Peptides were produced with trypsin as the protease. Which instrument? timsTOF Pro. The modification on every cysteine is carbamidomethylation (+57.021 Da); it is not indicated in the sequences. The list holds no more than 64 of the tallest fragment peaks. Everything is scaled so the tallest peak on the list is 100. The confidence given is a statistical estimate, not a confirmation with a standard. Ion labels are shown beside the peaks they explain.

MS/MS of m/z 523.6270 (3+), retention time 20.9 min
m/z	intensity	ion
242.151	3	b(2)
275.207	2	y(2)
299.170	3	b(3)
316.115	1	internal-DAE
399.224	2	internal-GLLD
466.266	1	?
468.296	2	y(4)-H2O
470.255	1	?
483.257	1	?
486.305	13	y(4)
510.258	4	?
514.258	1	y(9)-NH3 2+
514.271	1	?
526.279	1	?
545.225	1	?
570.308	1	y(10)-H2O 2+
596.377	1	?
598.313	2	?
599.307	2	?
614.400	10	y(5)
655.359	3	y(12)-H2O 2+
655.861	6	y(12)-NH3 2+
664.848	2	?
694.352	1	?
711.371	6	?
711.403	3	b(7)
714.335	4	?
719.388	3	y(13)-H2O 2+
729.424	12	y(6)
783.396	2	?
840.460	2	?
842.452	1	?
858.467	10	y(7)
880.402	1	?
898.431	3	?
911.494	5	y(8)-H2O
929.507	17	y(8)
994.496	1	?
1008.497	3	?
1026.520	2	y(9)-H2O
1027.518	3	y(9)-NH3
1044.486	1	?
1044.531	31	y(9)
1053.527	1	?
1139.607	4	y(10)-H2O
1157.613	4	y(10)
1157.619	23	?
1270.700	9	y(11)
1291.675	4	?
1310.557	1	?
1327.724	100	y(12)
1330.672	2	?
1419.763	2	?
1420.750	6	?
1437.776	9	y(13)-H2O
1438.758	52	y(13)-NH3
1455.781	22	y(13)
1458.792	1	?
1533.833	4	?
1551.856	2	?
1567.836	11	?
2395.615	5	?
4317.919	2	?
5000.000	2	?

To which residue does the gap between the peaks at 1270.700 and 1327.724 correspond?
For a gap of 57.024, the match is glycine (G), with residue mass 57.021.

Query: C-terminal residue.
K (lysine).

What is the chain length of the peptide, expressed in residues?
Length: 14 residues.

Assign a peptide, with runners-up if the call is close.
1. LQGLLDAEDKPNKK | 0.99

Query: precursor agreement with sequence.
The calculated value is m/z 523.6263, and the resulting error is +1.4 ppm.

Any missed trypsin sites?
Missed sites: 1, after K13.

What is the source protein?
VWFA domain-containing protein (EDS130_LOCUS32568, A0A815GEZ4, Adineta ricciae), residues 558 to 571 (not unique: other genes encoding it, 2).